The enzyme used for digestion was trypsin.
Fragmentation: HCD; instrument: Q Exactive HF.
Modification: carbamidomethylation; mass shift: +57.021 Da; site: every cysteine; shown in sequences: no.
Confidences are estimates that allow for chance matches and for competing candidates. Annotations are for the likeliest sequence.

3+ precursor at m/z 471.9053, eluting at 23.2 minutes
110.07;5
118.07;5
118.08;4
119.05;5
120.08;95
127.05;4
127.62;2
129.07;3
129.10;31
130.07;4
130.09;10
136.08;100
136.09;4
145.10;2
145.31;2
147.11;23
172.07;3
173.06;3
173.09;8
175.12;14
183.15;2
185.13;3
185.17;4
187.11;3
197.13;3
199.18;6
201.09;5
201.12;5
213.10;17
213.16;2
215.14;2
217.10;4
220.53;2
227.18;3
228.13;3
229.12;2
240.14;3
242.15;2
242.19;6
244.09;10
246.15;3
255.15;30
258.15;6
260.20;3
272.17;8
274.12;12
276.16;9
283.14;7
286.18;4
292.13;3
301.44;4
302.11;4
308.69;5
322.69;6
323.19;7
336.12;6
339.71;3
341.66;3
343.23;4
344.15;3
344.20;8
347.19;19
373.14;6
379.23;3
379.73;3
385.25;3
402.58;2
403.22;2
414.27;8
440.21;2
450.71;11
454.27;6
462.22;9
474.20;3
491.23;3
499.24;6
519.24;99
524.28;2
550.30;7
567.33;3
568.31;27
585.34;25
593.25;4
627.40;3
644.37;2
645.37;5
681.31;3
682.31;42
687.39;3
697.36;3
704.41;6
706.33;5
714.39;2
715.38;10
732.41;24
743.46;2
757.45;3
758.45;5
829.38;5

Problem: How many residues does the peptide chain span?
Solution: Number of residues: 13.

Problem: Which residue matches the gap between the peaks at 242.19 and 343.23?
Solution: Delta = 101.04; match: threonine (T) (residue mass 101.05).

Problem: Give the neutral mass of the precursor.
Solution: Take the m/z, subtract 1.00728, multiply what remains by 3, and you get 1412.694 Da.

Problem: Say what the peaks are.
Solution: 147.11 [y1 +K], 276.16 [y2 +E], 347.19 [y3 +A], 462.22 [y4 +D], 519.24 [y5 +G], 682.31 [y6 +Y], 341.66 [y6²⁺], 829.38 [y7 +F], 242.19 [b2 +KL], 343.23 [b3 +T], 414.27 [b4 +A], 585.34 [b6 +GN], 732.41 [b7 +F], 129.10 [y1-H2O], 130.09 [y1-NH3], 258.15 [y2-H2O], 567.33 [b6-H2O], 568.31 [b6-NH3], 714.39 [b7-H2O], 715.38 [b7-NH3], 704.41 [a7], 129.07 [int(AG)], 145.10 [int(TA-CO)], 172.07 [int(GN)], 173.06 [int(GD)], 173.09 [int(TA)], 197.13 [int(LT-H2O)], 201.09 [int(AE)], 215.14 [int(LT)], 244.09 [int(GDA)], 286.18 [int(LTA)], 336.12 [int(YGD)], 344.15 [int(TAGN)], 373.14 [int(GDAE)], 120.08 [imm(F)], 136.08 [imm(Y)]

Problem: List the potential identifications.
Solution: KLTAGNFYGDAEK
Assignment confidence: 99%

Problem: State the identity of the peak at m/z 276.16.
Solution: That peak, m/z 276.16, is y2: the last 2 residues (EK), charge 1+.

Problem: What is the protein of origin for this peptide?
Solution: Calreticulin (calr3b, A0A0R4IL29), residues 51 to 63.

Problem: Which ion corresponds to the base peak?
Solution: At m/z 136.08 the ion is imm(Y), which denotes the immonium ion of tyrosine.